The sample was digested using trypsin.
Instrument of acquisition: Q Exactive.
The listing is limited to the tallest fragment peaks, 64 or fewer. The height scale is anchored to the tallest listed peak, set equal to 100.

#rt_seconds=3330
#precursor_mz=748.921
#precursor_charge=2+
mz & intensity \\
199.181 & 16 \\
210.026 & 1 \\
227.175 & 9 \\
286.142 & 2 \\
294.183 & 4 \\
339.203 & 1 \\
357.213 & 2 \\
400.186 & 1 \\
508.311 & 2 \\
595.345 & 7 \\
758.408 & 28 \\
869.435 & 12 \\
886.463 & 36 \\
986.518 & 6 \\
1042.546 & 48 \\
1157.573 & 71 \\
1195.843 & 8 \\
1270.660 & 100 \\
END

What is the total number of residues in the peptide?
Its length is 13 residues.

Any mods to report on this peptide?
No, none.

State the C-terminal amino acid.
Lysine, K.

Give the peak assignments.
y11 1270.660
y10 1157.573
y9 1042.546
y7 886.463
y6 758.408
a2 199.181
y7-NH3 869.435
b2 227.175
y5 595.345
y2 294.183
y4 508.311

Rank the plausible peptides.
LILDGVQYSTIFK, probability 0.99